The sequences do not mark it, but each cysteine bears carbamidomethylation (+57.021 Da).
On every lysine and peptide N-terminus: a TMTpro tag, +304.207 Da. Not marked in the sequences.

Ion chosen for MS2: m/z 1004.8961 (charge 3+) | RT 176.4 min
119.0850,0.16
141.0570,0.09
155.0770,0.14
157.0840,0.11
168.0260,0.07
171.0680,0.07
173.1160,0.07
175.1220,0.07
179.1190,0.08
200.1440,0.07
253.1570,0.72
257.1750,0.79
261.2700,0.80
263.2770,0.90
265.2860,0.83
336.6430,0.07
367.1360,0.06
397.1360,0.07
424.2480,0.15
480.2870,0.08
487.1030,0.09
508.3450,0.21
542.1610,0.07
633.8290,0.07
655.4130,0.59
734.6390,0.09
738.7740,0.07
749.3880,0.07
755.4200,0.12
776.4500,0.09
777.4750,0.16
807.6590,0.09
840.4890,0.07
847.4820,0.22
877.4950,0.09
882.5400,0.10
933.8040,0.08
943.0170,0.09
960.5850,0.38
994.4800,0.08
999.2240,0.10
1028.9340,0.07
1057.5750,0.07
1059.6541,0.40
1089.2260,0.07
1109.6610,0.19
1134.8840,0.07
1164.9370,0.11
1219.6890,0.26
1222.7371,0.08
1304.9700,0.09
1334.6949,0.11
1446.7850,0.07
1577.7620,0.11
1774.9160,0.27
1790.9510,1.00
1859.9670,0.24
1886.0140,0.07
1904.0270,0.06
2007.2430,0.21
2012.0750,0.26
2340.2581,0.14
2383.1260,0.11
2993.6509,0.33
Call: VDASVALVCDIQNTIINNLFGK, probability 99%
Modified residues: only the fixed ones
Theoretical neutral mass: 3011.6611 Da
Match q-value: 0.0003
Measured neutral mass: 3011.666 Da
Residues whose order the peaks leave open: V1-V5, I11-T14, I16-N17, N18-L19, G21-K22
Peak assignments:
- 508.3450: y2 +GK
- 655.4130: y3 +F
- 882.5400: y5 +NL
- 1109.6610: y7 +IN
- 1222.7371: y8 +I
- 776.4500: b5
- 847.4820: b6 +A
- 960.5850: b7 +L
- 1059.6541: b8 +V
- 1219.6890: b9 +C
- 1334.6949: b10 +D
- 1790.9510: b14
- 1904.0270: b15 +I
- 1886.0140: b15-H2O
- 2340.2581: b19-H2O
- 999.2240: prec-NH3+++

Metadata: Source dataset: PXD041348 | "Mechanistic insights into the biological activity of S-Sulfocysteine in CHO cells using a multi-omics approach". Source species: Cricetulus griseus. Conditions of this sample: run type: fraction series; strain: CHO-K1 GS; material: cells; extract: tryptic peptides, high pH reversed-phase fraction; fraction: fraction 1. Digest: trypsin. Measurements were performed with timsTOF Pro as the instrument.